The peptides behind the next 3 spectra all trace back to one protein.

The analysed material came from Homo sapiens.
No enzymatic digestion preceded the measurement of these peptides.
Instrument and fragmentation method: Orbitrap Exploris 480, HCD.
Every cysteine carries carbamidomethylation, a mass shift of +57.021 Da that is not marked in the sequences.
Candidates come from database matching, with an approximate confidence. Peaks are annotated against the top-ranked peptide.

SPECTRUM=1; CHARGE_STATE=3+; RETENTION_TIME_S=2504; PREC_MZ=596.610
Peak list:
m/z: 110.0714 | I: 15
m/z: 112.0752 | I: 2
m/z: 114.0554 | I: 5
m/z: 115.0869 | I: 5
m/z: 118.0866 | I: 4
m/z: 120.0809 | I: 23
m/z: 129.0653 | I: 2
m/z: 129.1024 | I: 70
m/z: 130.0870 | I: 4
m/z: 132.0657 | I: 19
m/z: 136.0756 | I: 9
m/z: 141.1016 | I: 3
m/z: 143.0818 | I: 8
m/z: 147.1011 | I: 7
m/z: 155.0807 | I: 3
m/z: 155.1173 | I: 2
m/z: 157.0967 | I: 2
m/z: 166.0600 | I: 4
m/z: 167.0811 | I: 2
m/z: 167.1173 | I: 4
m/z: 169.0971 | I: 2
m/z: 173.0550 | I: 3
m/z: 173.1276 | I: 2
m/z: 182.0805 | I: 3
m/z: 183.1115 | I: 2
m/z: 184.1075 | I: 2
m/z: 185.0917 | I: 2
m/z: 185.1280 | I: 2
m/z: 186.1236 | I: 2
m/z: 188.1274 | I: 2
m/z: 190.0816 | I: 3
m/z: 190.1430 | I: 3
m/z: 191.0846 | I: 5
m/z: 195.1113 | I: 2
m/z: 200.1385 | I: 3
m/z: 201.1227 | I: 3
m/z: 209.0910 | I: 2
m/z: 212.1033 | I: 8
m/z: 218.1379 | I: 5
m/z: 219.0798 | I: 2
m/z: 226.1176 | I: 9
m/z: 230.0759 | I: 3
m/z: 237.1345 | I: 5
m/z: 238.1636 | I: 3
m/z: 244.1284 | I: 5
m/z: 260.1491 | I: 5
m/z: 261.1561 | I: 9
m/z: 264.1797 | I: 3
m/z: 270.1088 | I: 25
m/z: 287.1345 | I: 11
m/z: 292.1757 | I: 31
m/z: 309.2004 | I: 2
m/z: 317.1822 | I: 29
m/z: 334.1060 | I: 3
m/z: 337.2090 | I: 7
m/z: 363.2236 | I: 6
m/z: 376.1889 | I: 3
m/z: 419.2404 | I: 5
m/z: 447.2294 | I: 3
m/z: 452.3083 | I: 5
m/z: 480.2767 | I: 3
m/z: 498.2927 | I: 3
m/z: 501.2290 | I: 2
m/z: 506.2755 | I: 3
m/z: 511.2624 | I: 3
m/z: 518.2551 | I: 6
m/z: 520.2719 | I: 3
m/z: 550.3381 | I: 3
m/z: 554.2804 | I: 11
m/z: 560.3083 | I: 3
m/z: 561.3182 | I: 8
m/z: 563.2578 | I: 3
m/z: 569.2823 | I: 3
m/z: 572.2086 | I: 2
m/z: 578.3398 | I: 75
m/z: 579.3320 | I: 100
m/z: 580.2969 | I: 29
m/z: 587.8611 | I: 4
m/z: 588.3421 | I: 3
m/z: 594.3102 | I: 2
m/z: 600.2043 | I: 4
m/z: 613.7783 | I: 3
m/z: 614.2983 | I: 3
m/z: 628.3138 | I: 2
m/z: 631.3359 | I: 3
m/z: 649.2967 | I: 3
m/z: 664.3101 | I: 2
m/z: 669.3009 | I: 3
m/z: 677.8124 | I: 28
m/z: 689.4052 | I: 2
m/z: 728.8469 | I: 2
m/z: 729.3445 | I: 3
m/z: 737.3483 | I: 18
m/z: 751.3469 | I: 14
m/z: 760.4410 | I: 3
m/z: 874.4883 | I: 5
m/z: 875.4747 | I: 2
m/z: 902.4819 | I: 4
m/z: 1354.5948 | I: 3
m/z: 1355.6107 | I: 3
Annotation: 110.0714 (imm. H), 120.0809 (imm. F), 173.0550 (y2-NH3), 190.0816 (y2), 191.0846 (a2), 219.0798 (b2), 270.1088 (y3-NH3), 287.1345 (y3), 334.1060 (b3), 563.2578 (b10 2+), 572.2086 (a5), 600.2043 (b5), 613.7783 (b11 2+), 649.2967 (b12 2+), 669.3009 (b13-NH3 2+), 677.8124 (b13 2+), 751.3469 (b14 2+), 1354.5948 (b13)
Top hit: SMDEHNAALRTAGFPNG (0.99)

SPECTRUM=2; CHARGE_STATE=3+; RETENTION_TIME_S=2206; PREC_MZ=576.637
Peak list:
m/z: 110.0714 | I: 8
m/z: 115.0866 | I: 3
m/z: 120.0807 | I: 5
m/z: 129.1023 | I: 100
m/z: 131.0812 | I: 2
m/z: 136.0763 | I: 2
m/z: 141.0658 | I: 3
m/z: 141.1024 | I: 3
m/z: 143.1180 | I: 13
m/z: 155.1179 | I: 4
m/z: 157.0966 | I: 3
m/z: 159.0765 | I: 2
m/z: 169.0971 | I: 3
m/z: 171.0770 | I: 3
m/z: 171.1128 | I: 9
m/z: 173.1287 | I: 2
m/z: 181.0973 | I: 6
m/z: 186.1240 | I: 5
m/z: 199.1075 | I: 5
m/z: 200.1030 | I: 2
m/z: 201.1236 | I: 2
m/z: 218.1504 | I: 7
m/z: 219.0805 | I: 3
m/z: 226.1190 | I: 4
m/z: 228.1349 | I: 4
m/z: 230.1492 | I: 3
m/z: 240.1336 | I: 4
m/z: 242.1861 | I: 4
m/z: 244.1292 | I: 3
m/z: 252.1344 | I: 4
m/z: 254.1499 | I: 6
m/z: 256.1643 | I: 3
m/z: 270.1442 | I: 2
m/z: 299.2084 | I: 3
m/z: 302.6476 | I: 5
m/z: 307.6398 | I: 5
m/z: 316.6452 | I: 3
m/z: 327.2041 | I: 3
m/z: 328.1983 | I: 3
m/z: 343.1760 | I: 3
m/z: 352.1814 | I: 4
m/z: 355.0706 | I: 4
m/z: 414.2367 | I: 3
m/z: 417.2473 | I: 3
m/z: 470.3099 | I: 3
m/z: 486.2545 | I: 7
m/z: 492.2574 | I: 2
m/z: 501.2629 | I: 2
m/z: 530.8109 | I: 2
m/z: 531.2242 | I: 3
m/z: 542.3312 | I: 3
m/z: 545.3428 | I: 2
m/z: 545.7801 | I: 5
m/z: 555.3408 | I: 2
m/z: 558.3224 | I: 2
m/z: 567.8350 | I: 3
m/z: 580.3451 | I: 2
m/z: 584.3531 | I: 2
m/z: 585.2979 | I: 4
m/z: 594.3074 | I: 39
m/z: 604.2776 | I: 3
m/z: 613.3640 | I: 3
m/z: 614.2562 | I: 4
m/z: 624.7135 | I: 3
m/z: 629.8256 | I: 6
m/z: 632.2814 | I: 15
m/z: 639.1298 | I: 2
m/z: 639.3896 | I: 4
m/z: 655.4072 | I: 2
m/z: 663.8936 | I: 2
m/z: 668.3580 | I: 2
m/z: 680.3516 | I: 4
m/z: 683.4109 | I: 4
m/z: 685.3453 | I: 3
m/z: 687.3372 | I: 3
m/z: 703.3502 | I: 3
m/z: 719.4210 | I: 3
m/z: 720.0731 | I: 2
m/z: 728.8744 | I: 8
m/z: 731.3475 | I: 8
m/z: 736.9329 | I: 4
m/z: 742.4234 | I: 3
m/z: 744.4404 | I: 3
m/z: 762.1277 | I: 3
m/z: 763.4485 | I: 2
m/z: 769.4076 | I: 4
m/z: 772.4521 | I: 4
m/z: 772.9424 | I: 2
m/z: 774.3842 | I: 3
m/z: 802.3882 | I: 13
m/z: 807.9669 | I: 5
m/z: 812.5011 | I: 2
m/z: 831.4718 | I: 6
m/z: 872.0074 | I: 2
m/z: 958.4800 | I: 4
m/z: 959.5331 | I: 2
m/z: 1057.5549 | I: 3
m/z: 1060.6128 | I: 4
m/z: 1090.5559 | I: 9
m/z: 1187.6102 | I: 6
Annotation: 110.0714 (imm. H), 131.0812 (a2), 141.0658 (b2-H2O), 159.0765 (b2), 252.1344 (internal PTA-H2O), 254.1499 (b3-H2O), 270.1442 (internal PTA), 486.2545 (y13 3+), 545.7801 (y9 2+), 585.2979 (y10-H2O 2+), 594.3074 (y10 2+), 629.8256 (y11 2+), 668.3580 (y5), 680.3516 (y12 2+), 728.8744 (y13 2+), 769.4076 (y6), 1090.5559 (y9), 1187.6102 (y10)
Top hit: GTIPTAPPSHTGRHLW (0.99)

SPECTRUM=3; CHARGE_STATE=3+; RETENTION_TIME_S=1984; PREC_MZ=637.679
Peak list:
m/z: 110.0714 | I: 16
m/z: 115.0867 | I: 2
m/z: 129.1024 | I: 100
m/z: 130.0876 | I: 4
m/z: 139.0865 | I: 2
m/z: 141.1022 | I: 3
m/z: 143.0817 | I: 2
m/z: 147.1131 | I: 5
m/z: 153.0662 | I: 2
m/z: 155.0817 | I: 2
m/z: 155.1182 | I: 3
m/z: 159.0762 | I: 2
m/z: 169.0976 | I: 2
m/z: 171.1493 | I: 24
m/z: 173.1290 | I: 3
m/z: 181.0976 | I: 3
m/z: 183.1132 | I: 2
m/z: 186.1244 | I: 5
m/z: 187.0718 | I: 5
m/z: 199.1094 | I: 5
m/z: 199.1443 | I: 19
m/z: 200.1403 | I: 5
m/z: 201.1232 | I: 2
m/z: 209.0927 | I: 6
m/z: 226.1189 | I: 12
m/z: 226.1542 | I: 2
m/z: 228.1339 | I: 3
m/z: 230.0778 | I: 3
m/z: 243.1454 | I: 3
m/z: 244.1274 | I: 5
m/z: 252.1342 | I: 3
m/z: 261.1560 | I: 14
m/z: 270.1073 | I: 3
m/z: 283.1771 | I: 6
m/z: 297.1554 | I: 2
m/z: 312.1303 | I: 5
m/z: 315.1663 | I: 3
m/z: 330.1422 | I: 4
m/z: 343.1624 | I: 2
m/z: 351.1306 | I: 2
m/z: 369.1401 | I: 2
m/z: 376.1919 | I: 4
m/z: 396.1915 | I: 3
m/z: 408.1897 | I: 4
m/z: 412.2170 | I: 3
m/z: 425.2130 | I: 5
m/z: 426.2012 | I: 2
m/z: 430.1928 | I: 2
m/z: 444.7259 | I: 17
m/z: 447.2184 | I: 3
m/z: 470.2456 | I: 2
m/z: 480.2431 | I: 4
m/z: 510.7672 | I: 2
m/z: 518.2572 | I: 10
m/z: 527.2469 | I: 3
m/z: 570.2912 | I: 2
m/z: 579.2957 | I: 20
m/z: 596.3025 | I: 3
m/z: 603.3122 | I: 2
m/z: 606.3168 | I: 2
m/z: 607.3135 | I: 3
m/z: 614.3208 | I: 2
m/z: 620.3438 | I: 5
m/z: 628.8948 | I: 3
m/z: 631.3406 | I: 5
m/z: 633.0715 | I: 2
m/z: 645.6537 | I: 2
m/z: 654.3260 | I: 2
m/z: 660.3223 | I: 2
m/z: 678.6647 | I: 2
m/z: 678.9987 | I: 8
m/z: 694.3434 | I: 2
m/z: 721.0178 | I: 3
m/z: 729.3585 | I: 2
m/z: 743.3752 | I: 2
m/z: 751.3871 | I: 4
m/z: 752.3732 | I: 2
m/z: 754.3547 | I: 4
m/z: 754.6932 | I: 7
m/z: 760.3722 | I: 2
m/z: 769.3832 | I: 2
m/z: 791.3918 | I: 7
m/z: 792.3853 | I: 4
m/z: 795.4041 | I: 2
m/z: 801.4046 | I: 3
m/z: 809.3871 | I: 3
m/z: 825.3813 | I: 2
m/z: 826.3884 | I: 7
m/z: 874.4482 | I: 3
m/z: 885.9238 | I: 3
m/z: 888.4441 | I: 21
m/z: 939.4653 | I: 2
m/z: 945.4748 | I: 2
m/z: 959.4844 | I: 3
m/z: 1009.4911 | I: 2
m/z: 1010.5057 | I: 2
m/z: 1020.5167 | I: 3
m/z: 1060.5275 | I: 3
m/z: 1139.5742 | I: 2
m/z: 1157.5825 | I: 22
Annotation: 110.0714 (imm. H), 171.1493 (a2), 199.1443 (b2), 330.1422 (internal NGGT), 444.7259 (y8 2+), 470.2456 (y4), 480.2431 (y9 2+), 570.2912 (y11-H2O 2+), 579.2957 (y11 2+), 607.3135 (y5), 694.3434 (y6), 743.3752 (y15 2+), 791.3918 (y7), 888.4441 (y8), 959.4844 (y9), 1060.5275 (y10), 1139.5742 (y11-H2O), 1157.5825 (y11)
Top hit: VVLNGGTIPTAPPSHTGRH (0.99)

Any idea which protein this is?
G-protein coupled receptor family C group 5 member B (GPRC5B, Q9NZH0).

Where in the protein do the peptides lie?
SMDEHNAALRTAGFPNG (337-353), VVLNGGTIPTAPPSHTGRH (383-401), GTIPTAPPSHTGRHLW (388-403).

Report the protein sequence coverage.
They account for 38 of the protein's 403 residues (9%).